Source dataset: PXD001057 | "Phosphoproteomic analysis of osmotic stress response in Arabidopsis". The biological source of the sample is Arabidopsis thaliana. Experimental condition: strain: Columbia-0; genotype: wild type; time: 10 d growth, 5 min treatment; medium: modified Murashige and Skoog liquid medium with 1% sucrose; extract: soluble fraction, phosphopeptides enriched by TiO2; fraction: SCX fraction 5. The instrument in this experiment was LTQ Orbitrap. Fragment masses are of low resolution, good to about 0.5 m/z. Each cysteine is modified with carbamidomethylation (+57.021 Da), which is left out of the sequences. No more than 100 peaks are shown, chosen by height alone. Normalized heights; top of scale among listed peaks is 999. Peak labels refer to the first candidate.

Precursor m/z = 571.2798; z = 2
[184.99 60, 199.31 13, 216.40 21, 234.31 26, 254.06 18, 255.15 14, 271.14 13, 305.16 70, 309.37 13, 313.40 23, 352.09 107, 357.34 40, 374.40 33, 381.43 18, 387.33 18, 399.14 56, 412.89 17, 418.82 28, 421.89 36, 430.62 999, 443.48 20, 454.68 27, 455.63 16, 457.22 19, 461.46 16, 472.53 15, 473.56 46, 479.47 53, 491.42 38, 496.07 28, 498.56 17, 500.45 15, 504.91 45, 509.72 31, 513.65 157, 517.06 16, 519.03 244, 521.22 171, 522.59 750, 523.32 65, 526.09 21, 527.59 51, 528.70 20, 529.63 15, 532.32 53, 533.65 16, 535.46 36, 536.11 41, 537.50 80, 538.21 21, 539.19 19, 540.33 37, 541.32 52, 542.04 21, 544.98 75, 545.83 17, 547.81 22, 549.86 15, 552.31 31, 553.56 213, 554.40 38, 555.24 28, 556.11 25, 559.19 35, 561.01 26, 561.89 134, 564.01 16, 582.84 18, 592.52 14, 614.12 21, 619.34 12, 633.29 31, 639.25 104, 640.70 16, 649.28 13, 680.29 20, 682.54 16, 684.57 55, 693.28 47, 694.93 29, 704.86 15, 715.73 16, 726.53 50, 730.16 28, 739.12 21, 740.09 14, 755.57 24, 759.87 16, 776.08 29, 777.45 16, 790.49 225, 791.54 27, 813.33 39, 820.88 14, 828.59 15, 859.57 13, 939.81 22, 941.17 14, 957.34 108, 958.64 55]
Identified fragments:
- 305.16: y3
- 693.28: y7
- 790.49: y8
- 957.34: y9
- 184.99: b2
- 352.09: b3
- 430.62: y9-H3PO4^2
- 254.06: b3-H3PO4
- 633.29: b6-H2O
- 522.59: p-H3PO4^2
- 561.89: p-H2O^2
- 791.54: y8 M+1
Match: ALS[Phospho]PTTSVASK (confidence 0.99)
Mods: phosphorylation on S3 | Formula: C45H81N12O20P | Error: +2.0 ppm | Bonds covered: 4 of 10 | Species: Arabidopsis thaliana | Neutral mass: 1140.545 Da | Residues the ladder does not order: A1-L2, T5-V8, A9-K11